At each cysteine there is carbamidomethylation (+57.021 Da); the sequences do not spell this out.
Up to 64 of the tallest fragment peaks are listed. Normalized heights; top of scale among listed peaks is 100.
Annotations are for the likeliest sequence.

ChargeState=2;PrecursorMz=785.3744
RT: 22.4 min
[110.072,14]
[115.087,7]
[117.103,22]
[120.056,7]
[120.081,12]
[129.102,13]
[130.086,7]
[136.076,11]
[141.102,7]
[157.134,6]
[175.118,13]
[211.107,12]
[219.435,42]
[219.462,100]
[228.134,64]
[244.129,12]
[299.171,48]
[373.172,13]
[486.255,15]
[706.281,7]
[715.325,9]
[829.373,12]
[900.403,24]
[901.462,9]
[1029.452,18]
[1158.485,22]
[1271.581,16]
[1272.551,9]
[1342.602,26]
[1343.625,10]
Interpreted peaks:
y2 +N(-17.03)K 244.129
y3 +E 373.172
y4 +L 486.255
y6 +ND 715.325
y7 +N 829.373
y8 +A 900.403
y9 +E 1029.452
y10 +E 1158.485
y11 +L 1271.581
y12 +A 1342.602
b2 +VQ 228.134
b3 +A 299.171
y1-H2O 129.102
y1-NH3 130.086
b2-NH3 211.107
Proposed sequence: VQALEEANNDLEN(-17.03)K
Certainty: 75%
Neutral mass: 1568.734 Da

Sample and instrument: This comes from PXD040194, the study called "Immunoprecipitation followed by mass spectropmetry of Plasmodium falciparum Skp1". Organism: Plasmodium falciparum 3D7. Saponin-isolated asexual parasites lysed in NP-40 buffer; GFP-Trap immunoprecipitation; SDS elution, short-stacked SDS-PAGE band, in-gel trypsin digestion; LC-MS/MS on Q Exactive HF with HCD fragmentation; Proteome Discoverer/Sequest HT results. The proteins underwent trypsin digestion. Spectra were recorded on Q Exactive HF using HCD fragmentation.